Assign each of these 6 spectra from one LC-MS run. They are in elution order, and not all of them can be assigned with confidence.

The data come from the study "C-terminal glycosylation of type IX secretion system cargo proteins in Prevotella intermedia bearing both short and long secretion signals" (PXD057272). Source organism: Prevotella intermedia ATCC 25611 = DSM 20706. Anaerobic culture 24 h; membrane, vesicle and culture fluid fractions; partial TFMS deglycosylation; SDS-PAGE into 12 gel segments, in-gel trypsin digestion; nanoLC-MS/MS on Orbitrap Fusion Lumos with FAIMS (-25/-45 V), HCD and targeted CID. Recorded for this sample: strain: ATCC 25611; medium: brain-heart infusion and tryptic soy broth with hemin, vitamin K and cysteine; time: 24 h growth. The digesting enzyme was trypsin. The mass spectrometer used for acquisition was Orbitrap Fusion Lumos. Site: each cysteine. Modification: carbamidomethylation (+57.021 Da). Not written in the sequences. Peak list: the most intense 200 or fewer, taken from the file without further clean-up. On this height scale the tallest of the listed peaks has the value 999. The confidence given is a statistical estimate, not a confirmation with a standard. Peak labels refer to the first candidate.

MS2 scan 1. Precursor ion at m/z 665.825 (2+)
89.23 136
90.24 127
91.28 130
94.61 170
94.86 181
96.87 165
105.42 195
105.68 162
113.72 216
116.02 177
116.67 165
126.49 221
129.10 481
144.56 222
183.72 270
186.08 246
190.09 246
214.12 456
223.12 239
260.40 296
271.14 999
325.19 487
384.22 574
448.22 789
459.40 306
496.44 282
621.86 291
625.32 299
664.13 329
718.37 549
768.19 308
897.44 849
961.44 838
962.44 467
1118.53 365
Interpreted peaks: y4 at 448.22 | y9 at 961.44 | b2 +VN at 214.12 | b3 +G at 271.14 | y1-H2O at 129.10 | y4-CH4SO at 384.22 | y9-CH4SO at 897.44 | y9+i at 962.44
Peptide call: VNGVGDVQNPGM(ox)K (probable)
Explained intensity: 45%

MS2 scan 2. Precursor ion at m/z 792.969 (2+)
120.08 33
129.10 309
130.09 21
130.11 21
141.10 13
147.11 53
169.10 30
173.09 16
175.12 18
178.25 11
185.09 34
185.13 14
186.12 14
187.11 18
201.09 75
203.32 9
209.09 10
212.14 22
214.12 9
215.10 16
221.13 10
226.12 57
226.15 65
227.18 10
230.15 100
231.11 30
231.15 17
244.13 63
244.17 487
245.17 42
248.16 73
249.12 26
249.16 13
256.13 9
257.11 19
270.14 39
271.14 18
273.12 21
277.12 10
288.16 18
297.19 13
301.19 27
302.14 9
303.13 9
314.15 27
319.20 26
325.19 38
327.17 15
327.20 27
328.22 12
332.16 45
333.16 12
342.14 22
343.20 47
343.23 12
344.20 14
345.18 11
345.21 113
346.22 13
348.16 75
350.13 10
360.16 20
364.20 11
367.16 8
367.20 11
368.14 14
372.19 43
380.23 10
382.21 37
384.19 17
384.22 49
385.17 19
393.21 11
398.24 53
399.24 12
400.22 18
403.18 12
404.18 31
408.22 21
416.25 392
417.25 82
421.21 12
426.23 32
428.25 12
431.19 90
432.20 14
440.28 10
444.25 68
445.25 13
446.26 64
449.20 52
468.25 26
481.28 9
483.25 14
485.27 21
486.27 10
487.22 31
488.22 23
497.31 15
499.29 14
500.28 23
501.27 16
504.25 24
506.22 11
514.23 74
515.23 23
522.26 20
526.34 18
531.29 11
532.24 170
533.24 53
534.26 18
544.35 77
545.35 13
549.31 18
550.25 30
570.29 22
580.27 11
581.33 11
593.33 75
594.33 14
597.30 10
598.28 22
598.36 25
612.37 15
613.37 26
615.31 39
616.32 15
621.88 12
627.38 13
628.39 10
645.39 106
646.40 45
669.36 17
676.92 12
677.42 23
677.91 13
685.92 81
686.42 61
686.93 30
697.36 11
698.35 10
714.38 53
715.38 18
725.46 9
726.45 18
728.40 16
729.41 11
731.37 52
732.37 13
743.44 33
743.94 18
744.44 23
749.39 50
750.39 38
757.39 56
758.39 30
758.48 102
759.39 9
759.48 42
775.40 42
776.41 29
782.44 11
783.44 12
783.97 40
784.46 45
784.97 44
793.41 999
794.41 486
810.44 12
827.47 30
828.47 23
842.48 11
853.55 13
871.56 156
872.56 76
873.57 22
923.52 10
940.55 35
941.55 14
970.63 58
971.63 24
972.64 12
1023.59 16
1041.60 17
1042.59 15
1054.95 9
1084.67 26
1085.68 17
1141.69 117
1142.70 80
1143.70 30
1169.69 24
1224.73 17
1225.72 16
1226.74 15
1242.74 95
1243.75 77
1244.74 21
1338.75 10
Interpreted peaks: y1 +K at 147.11 | y2 +T at 248.16 | y3 +A at 319.20 | y4 +P at 416.25 | y5 +K at 544.35 | y6 +T at 645.39 | y7 +I at 758.48 | y8 +L at 871.56 | y9 +V at 970.63 | y10 +N at 1084.67 | y11 +G at 1141.69 | y12 +T at 1242.74 | y12²⁺ at 621.88 | y13²⁺ +K at 685.92 | y14²⁺ +D at 743.44 | b2 +VD at 215.10 | b3 +K at 343.20 | b4 +T at 444.25 | b5 +G at 501.27 | b6 +N at 615.31 | b7 +V at 714.38 | b8 +L at 827.47 | b9 +I at 940.55 | b10 +T at 1041.60 | b11 +K at 1169.69 | y1-H2O at 129.10 | y1-NH3 at 130.09 | y2-H2O at 230.15 | y3-H2O at 301.19 | y4-H2O at 398.24 | y5-H2O at 526.34 | y6-H2O at 627.38 | y8-H2O at 853.55 | y12-H2O at 1224.73 | y13-H2O²⁺ at 676.92 | b3-H2O at 325.19 | b4-H2O at 426.23 | b5-H2O at 483.25 | b6-H2O at 597.30 | b6-NH3 at 598.28 | b7-NH3 at 697.36 | b8-NH3 at 810.44 | b9-NH3 at 923.52 | b10-H2O at 1023.59 | a2 at 187.11 | prec-H2O²⁺ at 783.97 | internal-PA-CO at 141.10 | internal-PA at 169.10 | internal-AT at 173.09 | internal-NV-CO at 186.12 | internal-NV at 214.12 | internal-KP at 226.15 | internal-LI at 227.18 | internal-DK at 244.13 | internal-PAT at 270.14 | internal-GNV at 271.14 | internal-TGN at 273.12 | internal-KPA at 297.19 | internal-DKT-H2O at 327.17 | internal-NVL at 327.20 | internal-LIT at 328.22 | internal-ITK at 343.23 | internal-DKT at 345.18 | internal-TGNV at 372.19 | internal-GNVL at 384.22 | internal-NVLI at 440.28 | y1-H2O+i at 130.11 | y2-H2O+i at 231.15 | y2+i at 249.16 | y4-H2O+i at 399.24 | y4+i at 417.25 | b4+i at 445.25 | y5+i at 545.35 | b6+i at 616.32 | y6-H2O+i at 628.39 | y6+i at 646.40 | y13²⁺+i at 686.42 | y13²⁺+2i at 686.93 | b7+i at 715.38 | y14²⁺+i at 743.94 | y14²⁺+2i at 744.44 | y7+i at 759.48 | prec-H2O²⁺+i at 784.46 | prec-H2O²⁺+2i at 784.97 | b8+i at 828.47 | y8+i at 872.56 | y8+2i at 873.57 | b9+i at 941.55 | y9+i at 971.63 | y9+2i at 972.64 | b10+i at 1042.59 | y10+i at 1085.68 | y11+i at 1142.70 | y11+2i at 1143.70 | y12+i at 1243.75 | y12+2i at 1244.74
Peptide call: VDKTGNVLITKPATK (confident)
Explained intensity: 46%

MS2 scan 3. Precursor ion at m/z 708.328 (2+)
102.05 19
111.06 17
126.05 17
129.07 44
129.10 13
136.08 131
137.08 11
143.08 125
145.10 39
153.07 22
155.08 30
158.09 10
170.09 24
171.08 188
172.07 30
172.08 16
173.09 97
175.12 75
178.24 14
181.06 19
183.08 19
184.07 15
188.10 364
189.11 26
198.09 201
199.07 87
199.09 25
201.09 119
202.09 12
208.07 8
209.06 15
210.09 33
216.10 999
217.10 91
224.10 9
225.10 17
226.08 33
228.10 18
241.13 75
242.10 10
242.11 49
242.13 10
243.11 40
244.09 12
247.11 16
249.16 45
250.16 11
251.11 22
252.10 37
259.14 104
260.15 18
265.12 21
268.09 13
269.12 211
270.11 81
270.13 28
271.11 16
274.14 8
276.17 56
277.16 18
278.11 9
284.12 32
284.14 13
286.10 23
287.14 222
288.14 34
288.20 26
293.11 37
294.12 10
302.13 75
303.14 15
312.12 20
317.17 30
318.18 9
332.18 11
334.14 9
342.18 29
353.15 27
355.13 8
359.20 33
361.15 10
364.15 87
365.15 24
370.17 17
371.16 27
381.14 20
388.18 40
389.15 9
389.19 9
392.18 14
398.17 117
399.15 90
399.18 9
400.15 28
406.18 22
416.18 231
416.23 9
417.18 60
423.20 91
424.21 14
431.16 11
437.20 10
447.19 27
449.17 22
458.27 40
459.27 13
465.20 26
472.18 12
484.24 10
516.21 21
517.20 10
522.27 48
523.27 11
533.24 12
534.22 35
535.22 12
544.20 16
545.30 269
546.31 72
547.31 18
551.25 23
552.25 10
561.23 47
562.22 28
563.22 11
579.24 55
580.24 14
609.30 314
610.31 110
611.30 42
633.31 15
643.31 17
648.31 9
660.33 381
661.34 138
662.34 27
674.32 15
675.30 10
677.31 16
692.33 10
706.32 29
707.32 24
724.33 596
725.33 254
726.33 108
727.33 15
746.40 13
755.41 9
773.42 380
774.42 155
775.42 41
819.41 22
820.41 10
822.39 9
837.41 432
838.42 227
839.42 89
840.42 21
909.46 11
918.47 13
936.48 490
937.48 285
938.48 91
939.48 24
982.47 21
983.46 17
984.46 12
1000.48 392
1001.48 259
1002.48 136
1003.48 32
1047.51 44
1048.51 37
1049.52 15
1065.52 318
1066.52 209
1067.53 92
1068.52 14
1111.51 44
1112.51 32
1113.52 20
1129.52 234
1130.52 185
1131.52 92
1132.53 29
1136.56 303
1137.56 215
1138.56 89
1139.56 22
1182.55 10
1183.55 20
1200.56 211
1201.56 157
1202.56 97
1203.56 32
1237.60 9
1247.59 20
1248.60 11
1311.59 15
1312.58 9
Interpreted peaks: y1 +R at 175.12 | y2 +T at 276.17 | y3 +M(ox) at 423.20 | y4 +V at 522.27 | y5 +S at 609.30 | y6 +D at 724.33 | y7 +I at 837.41 | y8 +Y at 1000.48 | y9 +E at 1129.52 | y10 +A at 1200.56 | b2 +NT at 216.10 | b3 +A at 287.14 | b4 +E at 416.18 | b5 +Y at 579.24 | b6 +I at 692.33 | y1-NH3 at 158.09 | y3-CH4SO at 359.20 | y3-NH3 at 406.18 | y4-CH4SO at 458.27 | y5-CH4SO at 545.30 | y6-CH4SO at 660.33 | y6-H2O at 706.32 | y7-CH4SO at 773.42 | y7-H2O at 819.41 | y8-CH4SO at 936.48 | y8-H2O at 982.47 | y9-CH4SO at 1065.52 | y9-H2O at 1111.51 | y10-CH4SO at 1136.56 | y10-H2O at 1182.55 | b2-H2O at 198.09 | b2-NH3 at 199.07 | b3-H2O at 269.12 | b3-NH3 at 270.11 | b4-H2O at 398.17 | b4-NH3 at 399.15 | b5-H2O at 561.23 | b5-NH3 at 562.22 | b6-H2O at 674.32 | b6-NH3 at 675.30 | a2 at 188.10 | a3 at 259.14 | a4 at 388.18 | a5 at 551.25 | internal-TA-CO at 145.10 | internal-TA-H2O at 155.08 | internal-TA at 173.09 | internal-AE-H2O at 183.08 | internal-AE at 201.09 | internal-YI-CO at 249.16 | internal-EY-CO at 265.12 | internal-YI at 277.16 | internal-TAE-H2O at 284.12 | internal-EY at 293.11 | internal-TAE at 302.13 | internal-AEY at 364.15 | internal-YID at 392.18 | internal-DSVM(ox) at 449.17 | internal-TAEY at 465.20 | imm(E) at 102.05 | imm(Y) at 136.08 | imm(Y)+i at 137.08 | a2+i at 189.11 | b2-H2O+i at 199.09 | internal-AE+i at 202.09 | b2+i at 217.10 | internal-YI-CO+i at 250.16 | a3+i at 260.15 | b3-H2O+i at 270.13 | b3-NH3+i at 271.11 | b3+i at 288.14 | internal-EY+i at 294.12 | internal-TAE+i at 303.14 | internal-AEY+i at 365.15 | a4+i at 389.19 | b4-NH3+i at 400.15 | b4+i at 417.18 | y3+i at 424.21 | y4-CH4SO+i at 459.27 | y4+i at 523.27 | y5-CH4SO+i at 546.31 | y5-CH4SO+2i at 547.31 | a5+i at 552.25 | b5-NH3+i at 563.22 | b5+i at 580.24 | y5+i at 610.31 | y5+2i at 611.30 | y6-CH4SO+i at 661.34 | y6-CH4SO+2i at 662.34 | y6-H2O+i at 707.32 | y6+i at 725.33 | y6+2i at 726.33 | y6+3i at 727.33 | y7-CH4SO+i at 774.42 | y7-CH4SO+2i at 775.42 | y7-H2O+i at 820.41 | y7+i at 838.42 | y7+2i at 839.42 | y7+3i at 840.42 | y8-CH4SO+i at 937.48 | y8-CH4SO+2i at 938.48 | y8-CH4SO+3i at 939.48 | y8-H2O+i at 983.46 | y8+i at 1001.48 | y8+2i at 1002.48 | y8+3i at 1003.48 | y9-CH4SO+i at 1066.52 | y9-CH4SO+2i at 1067.53 | y9-CH4SO+3i at 1068.52 | y9-H2O+i at 1112.51 | y9-H2O+2i at 1113.52 | y9+i at 1130.52 | y9+2i at 1131.52 | y9+3i at 1132.53 | y10-CH4SO+i at 1137.56 | y10-CH4SO+2i at 1138.56 | y10-CH4SO+3i at 1139.56 | y10+i at 1201.56 | y10+2i at 1202.56 | y10+3i at 1203.56
Peptide call: NTAEYIDSVM(ox)TR (confident)
Explained intensity: 88%

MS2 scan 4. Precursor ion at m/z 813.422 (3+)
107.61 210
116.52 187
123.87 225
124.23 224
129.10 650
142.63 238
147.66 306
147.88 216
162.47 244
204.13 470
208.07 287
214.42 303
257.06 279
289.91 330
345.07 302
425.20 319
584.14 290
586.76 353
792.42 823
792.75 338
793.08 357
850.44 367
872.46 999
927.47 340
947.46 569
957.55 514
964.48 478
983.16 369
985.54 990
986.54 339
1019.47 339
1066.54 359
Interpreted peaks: y2 +GK at 204.13 | y8 at 850.44 | y9 +N at 964.48 | b9 at 872.46 | b10 +L at 985.54 | y1-H2O at 129.10 | y9-NH3 at 947.46 | a10 at 957.55 | b10+i at 986.54
Peptide call: RNTLSVSGGLLM(ox)QTNGKEFANGK (possible)

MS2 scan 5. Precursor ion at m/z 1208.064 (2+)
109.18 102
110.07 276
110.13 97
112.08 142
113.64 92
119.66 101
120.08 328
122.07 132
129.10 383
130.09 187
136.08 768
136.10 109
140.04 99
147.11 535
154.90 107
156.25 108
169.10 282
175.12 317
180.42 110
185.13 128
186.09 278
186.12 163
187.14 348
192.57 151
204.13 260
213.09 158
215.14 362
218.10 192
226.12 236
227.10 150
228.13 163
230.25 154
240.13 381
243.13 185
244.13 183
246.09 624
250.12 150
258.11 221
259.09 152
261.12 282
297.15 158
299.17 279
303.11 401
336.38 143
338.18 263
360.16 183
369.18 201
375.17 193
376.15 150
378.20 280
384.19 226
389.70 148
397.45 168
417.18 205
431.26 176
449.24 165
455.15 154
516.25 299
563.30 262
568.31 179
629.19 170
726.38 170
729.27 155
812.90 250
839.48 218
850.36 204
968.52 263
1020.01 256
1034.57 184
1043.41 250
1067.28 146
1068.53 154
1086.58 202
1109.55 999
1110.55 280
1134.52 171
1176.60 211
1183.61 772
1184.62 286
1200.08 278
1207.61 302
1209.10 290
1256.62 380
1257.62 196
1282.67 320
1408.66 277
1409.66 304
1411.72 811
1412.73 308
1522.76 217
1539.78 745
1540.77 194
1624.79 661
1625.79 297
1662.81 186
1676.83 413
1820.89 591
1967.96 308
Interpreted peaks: y1 +K at 147.11 | y5 at 563.30 | y10 at 1109.55 | y11 +F at 1256.62 | y15 at 1624.79 | y15²⁺ at 812.90 | b2 +NM at 246.09 | b3 +G at 303.11 | y1-H2O at 129.10 | y1-NH3 at 130.09 | a2 at 218.10 | internal-PAA at 240.13 | internal-PAAE at 369.18 | internal-DPY at 376.15 | internal-PTNA at 384.19 | internal-MGID at 417.18 | internal-PAAEF at 516.25 | imm(F) at 120.08 | imm(Y) at 136.08 | y10+i at 1110.55 | y11+i at 1257.62 | y15+i at 1625.79
Peptide call: NMGIDPYPAAEFPTNAYSTDIK (probable)
Explained intensity: 32%
Probably mixed in: TLYAFGSHQEVSQELFQLYR/2 at m/z 1208.59, with y1 at 175.12 | b2 at 215.14 | y2 at 338.18 | b3 at 378.20 | b4 at 449.24 | y6 at 839.48 | y7 at 968.52 | b10 at 1134.52 | y9 at 1183.61 | y11 at 1411.72 | y12 at 1539.78 | y13 at 1676.83 | y15 at 1820.89 | y16 at 1967.96

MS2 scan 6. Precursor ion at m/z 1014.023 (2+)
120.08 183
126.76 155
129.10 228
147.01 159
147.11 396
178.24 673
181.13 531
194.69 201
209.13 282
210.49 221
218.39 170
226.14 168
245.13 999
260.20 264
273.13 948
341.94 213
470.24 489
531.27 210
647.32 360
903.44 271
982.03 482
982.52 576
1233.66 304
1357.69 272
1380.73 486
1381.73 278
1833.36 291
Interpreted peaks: y1 +K at 147.11 | y2 +I at 260.20 | y11 at 1233.66 | y12 +F at 1380.73 | b2 +(ac)-MV at 273.13 | b5 +FNI at 647.32 | y1-H2O at 129.10 | a2 at 245.13 | imm(F) at 120.08 | y12+i at 1381.73
Peptide call: (ac)-MVFNIFGADRIDQFAIK (probable)
Explained intensity: 45%